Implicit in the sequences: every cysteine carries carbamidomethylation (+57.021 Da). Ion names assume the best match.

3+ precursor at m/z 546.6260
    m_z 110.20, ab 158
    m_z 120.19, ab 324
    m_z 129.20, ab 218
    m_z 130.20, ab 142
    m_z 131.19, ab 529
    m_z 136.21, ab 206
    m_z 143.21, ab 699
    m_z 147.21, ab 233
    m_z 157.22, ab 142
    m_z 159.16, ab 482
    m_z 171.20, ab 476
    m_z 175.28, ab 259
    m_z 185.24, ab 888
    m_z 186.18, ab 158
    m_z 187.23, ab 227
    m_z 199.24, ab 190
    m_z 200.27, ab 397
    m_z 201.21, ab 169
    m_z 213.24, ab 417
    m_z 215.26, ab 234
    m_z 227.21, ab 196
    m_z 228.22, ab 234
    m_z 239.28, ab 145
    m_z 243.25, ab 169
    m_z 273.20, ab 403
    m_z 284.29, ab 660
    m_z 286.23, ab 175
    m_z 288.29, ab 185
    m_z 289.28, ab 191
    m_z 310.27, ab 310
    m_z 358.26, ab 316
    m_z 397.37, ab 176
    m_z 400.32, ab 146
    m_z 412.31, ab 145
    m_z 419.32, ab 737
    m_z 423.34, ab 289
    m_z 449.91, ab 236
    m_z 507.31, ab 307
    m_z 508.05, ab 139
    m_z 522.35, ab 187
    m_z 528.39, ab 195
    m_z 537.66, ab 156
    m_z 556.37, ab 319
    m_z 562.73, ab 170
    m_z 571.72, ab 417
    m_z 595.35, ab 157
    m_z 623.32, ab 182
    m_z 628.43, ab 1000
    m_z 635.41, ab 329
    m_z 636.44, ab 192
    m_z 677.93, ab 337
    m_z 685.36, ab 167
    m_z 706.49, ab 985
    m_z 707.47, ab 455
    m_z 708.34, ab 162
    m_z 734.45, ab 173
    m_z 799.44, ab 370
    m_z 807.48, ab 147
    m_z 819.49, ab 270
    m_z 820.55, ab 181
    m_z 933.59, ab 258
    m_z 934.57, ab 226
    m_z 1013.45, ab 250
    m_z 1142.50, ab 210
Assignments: {"628.43": "y10++", "419.32": "y3", "143.21": "a2", "284.29": "b3", "171.20": "b2", "571.72": "y9++", "799.44": "y6", "677.93": "y11++", "120.19": "imm(F)", "556.37": "y4", "507.31": "y8++", "175.28": "y1", "1013.45": "y8", "449.91": "y7++", "1142.50": "y9", "734.45": "y12++", "685.36": "y5", "110.20": "imm(H)", "400.32": "y6++", "157.22": "y1-H2O"}
Peptide candidates:
1. GILVLEDVNEHPFR [very strong]
PTMs: none
Precursor mass error: -0.7 ppm
Share of listed intensity explained: 38%
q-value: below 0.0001
Neutral mass: 1636.856 Da
Order not shown by the fragments: G1-I2, P12-F13

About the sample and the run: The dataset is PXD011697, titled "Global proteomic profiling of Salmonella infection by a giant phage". This sample is of Salmonella phage SPN3US origin. Sample conditions: material: cells; medium: M9CA medium with glucose. Digest: trypsin. Instrument = Orbitrap Fusion Lumos. Low-resolution MS/MS; allow 0.5 m/z on fragment masses.